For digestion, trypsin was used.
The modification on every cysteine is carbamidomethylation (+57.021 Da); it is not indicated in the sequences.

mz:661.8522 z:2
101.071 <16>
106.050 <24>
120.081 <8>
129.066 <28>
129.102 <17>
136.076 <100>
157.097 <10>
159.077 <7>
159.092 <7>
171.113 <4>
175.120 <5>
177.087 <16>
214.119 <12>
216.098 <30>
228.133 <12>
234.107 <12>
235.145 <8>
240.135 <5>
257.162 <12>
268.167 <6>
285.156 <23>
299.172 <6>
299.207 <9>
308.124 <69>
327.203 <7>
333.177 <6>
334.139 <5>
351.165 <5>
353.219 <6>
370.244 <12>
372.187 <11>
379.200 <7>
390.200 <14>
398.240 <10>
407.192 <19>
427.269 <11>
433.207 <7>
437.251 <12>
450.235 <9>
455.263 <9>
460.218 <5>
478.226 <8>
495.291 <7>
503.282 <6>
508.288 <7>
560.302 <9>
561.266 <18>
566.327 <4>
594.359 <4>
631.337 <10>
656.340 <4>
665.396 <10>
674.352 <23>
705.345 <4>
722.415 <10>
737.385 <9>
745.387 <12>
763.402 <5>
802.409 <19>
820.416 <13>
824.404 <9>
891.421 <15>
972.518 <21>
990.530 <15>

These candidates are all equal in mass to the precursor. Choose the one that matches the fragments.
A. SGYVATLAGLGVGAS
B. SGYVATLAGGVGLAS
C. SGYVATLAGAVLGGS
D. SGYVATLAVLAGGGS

Candidate A. Matched b and y ions per candidate: 14 for A, 10 for B, 11 for C and 7 for D.

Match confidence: 0.99
Matched peaks:
ion	m/z
AG-CO internal	101.07
y1	106.05
AG internal	129.07
GV-CO internal	129.10
imm Y	136.08
GV internal	157.10
y2-H2O	159.08
VA internal	171.11
y2	177.09
GVG internal	214.12
y3-H2O	216.10
GLG internal	228.13
y3	234.11
GVGA internal	285.16
AGLG internal	299.17
b3	308.12
GLGV internal	327.20
y4	333.18
y5-H2O	372.19
a4	379.20
y5	390.20
b4	407.19
a5	450.24
b5-H2O	460.22
b5	478.23
y6	503.28
y7	560.30
b6-H2O	561.27
y8	631.34
b7-H2O	674.35
b8-H2O	745.39
b8	763.40
b9-H2O	802.41
b9	820.42
b11-H2O	972.52
b11	990.53